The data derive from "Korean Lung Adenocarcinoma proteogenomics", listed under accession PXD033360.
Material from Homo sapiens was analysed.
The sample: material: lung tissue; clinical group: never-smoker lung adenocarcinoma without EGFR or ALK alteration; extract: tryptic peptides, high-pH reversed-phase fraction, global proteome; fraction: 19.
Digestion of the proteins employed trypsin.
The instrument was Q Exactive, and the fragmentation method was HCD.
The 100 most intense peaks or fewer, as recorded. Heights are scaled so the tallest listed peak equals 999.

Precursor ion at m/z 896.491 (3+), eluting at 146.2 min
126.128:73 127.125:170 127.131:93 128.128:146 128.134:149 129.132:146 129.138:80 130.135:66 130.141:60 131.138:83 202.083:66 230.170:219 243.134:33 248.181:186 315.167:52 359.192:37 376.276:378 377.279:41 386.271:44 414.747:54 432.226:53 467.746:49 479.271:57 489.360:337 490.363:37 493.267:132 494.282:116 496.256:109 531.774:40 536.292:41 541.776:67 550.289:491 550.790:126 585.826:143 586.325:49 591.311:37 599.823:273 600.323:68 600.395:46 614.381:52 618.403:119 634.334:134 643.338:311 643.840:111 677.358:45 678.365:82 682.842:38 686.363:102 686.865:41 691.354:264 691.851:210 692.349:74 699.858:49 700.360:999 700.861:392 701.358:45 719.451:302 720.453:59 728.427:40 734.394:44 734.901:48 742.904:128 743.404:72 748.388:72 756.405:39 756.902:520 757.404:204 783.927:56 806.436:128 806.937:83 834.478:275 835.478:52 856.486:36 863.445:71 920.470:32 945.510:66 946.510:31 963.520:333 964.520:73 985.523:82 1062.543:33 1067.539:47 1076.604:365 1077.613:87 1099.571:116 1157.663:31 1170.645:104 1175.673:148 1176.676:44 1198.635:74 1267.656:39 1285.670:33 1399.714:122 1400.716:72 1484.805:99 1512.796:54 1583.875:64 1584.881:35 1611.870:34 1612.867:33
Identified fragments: 700.360 b(10)++, 756.902 b(11)++, 550.289 b(7)++, 700.861 b(10)++ 13C, 376.276 y(1)+, 1076.604 y(7)+, 489.360 y(2)+, 963.520 y(6)+, 643.338 b(9)++, 719.451 y(4)+, 834.478 y(5)+, 599.823 b(8)++, 691.354 b(10)-H2O++, 230.170 tag ion, 691.851 b(10)-H2O++ 13C, 757.404 b(11)++ 13C, 127.125 reporter, 128.134 reporter, 1175.673 y(8)+, 128.128 reporter, 129.132 reporter, 634.334 b(9)-H2O++, 493.267 b(6)++, 806.436 b(12)++, 550.790 b(7)++ 13C, 1399.714 b(10)+, 618.403 y(3)+, 1099.571 b(7)+, 643.840 b(9)++ 13C, 1170.645 a(8)+, 1484.805 a(11)+, 127.131 reporter, 1077.613 y(7)+ 13C, 131.138 reporter, 806.937 b(12)++ 13C, 985.523 b(6)+, 129.138 reporter, 1198.635 b(8)+, 692.349 b(10)-H2O++ 13C2, 126.128 reporter, 964.520 y(6)+ 13C, 748.388 b(11)-NH3++, 1400.716 b(10)+ 13C, 600.323 b(8)++ 13C, 541.776 b(7)-NH3++, 202.083 internal-SN, 130.135 reporter, 945.510 y(6)-H2O+, 1583.875 a(12)+, 130.141 reporter, 720.453 y(4)+ 13C, 1512.796 b(11)+, 315.167 internal-SNL, 835.478 y(5)+ 13C, 614.381 b(3)+, 600.395 y(3)-H2O+, 701.358 b(10)++ 13C2, 386.271 b(1)+, 1176.676 y(8)+ 13C, 377.279 y(1)+ 13C, 728.427 b(4)+, 1267.656 b(9)-H2O+, 490.363 y(2)+ 13C, 591.311 b(8)-NH3++, 856.486 b(5)+, 1584.881 a(12)+ 13C, 1611.870 b(12)+, 243.134 internal-IE, 1285.670 b(9)+, 1612.867 b(12)+ 13C, 946.510 y(6)-H2O+ 13C, 1157.663 y(8)-H2O+
Putative peptide: [TMT6plex]-RVENQENVSNLVIEDTELK[TMT6plex]
How sure: 99%
Elemental formula: C109[13C]8H197N29[15N]2O40; Calculated monoisotopic mass: 2686.4543 Da; Cleavages seen: 17 of 18; Precursor neutral mass: 2686.451 Da; Termini: one end was not made by the enzyme